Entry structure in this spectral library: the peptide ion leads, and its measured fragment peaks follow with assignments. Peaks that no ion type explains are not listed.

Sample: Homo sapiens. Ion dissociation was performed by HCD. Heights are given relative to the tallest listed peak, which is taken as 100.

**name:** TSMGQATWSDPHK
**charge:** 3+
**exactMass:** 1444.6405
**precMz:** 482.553
m/z | rel. int. % | assignment
:-: | :-: | :-:
381.2244 | 100 | y3
129.1024 | 58 | y1-H2O
161.0920 | 51 | a2
769.3612 | 49 | y6
159.0918 | 49 | Imm-W
189.0869 | 40 | b2
870.4086 | 36 | y7
104.0533 | 36 | Imm-M
110.0716 | 35 | Imm-H
583.2789 | 34 | y5
235.1187 | 34 | int(PH)
941.4445 | 31 | y8
147.1126 | 25 | y1
186.0875 | 24 | int(GQ)
101.0713 | 18 | Imm-Q
363.2147 | 16 | y3-H2O
171.0764 | 15 | b2-H2O
317.1255 | 15 | int(MGQ)
284.1715 | 13 | y2
191.0844 | 13 | int(SM-CO)
130.0864 | 13 | y1-NH3
257.1240 | 11 | int(GQA)
1126.5316 | 10 | y10
219.0795 | 8 | int(SM)
496.2478 | 7 | y4
376.6741 | 7 | y6-NH3++
266.1606 | 7 | y2-H2O
923.4374 | 7 | y8-H2O
173.0918 | 6 | int(AT)
$$$$
Assignment confidence: 0.99

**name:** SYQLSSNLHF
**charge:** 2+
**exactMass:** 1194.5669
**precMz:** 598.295
m/z | rel. int. % | assignment
:-: | :-: | :-:
223.1093 | 100 | a2
704.3409 | 44 | y6
303.1472 | 41 | y2
817.4245 | 32 | y7
251.1044 | 23 | b2
464.2407 | 22 | y8-H2O++
928.4597 | 22 | y8-NH3
379.1639 | 21 | b3
617.3084 | 15 | y5
110.0723 | 13 | Imm-H
136.0766 | 11 | Imm-Y
945.4870 | 8 | y8
530.2759 | 7 | y4
214.1564 | 7 | int(QL-CO)
416.2317 | 7 | y3
292.1311 | 6 | int(YQ)
927.4703 | 5 | y8-H2O
285.1364 | 4 | y2-H2O
686.3300 | 4 | y6-H2O
402.2001 | 4 | int(LSSN)
242.1514 | 3 | int(QL)
251.1495 | 3 | int(LH)
799.4138 | 3 | y7-H2O
452.2277 | 3 | int(SNLH)
352.6737 | 3 | y6++
289.1160 | 3 | int(SSN)
120.0818 | 3 | Imm-F
492.2476 | 3 | b4
$$$$
Assignment confidence: 0.99

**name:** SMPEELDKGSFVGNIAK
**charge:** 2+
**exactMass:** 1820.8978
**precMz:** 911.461
m/z | rel. int. % | assignment
:-: | :-: | :-:
802.4258 | 100 | y15++
892.4953 | 29 | y9
356.1481 | 26 | int(PEE)
1135.6226 | 18 | y11
218.1514 | 18 | y2
584.2599 | 18 | int(PEELD)
502.3015 | 17 | y5
227.1045 | 16 | int(PE)
191.0865 | 15 | a2
1020.5883 | 13 | y10
469.2344 | 10 | int(PEEL)
129.1032 | 9 | y1-H2O
712.3550 | 9 | int(PEELDK)
793.9196 | 9 | y15-NH3++
1603.8668 | 8 | y15
147.1137 | 7 | y1
331.2373 | 6 | y3
1248.7114 | 6 | y12
689.3729 | 6 | y13++
902.9636 | 6 | precursor-NH3++
793.4164 | 5 | y15-H2O++
835.4786 | 5 | y8
219.0814 | 5 | b2
680.3645 | 3 | y13-H2O++
199.1091 | 3 | int(PE-CO)
130.0872 | 3 | y1-NH3
987.4587 | 3 | b9
748.4398 | 3 | y7
753.9077 | 2 | y14++
$$$$
Assignment confidence: 0.99

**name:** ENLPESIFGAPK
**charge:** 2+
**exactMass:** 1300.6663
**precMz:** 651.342
m/z | rel. int. % | assignment
:-: | :-: | :-:
945.5073 | 100 | y9
244.0936 | 77 | b2
473.2570 | 55 | y9++
226.0829 | 43 | b2-H2O
244.1662 | 27 | y2
719.4113 | 25 | y7
227.1042 | 16 | int(PE)
519.2943 | 16 | y5
848.4611 | 16 | y8
372.2260 | 11 | y4
129.1029 | 10 | y1-H2O
199.1081 | 10 | int(PE-CO)
296.1254 | 9 | int(PES-H2O)
147.1132 | 8 | y1
1058.5908 | 7 | y10
357.1773 | 7 | b3
314.1359 | 7 | int(PES)
339.1676 | 7 | b3-H2O
216.0985 | 7 | a2
632.3780 | 6 | y6
120.0816 | 6 | Imm-F
130.0869 | 6 | y1-NH3
226.1557 | 5 | y2-H2O
464.2529 | 5 | y9-H2O++
227.0665 | 4 | b2-NH3
$$$$
Assignment confidence: 0.99

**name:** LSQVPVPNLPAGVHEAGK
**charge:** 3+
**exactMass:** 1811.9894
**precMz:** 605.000
m/z | rel. int. % | assignment
:-: | :-: | :-:
865.4506 | 100 | y9
595.3165 | 65 | y12++
329.1818 | 61 | b3
325.1857 | 54 | int(QVP)
311.1708 | 44 | b3-H2O
428.2486 | 39 | b4
1190.6384 | 30 | y12 M+1
1189.6290 | 30 | y12
400.2551 | 28 | a4
693.3809 | 23 | y14++
129.1021 | 19 | y1-H2O
201.1238 | 18 | b2
315.1660 | 18 | int(SQV)
296.1971 | 16 | int(VPV)
183.1130 | 16 | b2-H2O
173.1280 | 14 | a2
768.4117 | 14 | y8
521.3084 | 14 | int(PVPNL)
228.1339 | 13 | int(AGV)
978.5406 | 8 | y10
835.4705 | 7 | b8
147.1126 | 7 | y1
275.1710 | 6 | y3
541.2723 | 5 | y5
408.2244 | 5 | int(PVPN)
204.1350 | 4 | y2
$$$$
Assignment confidence: 0.90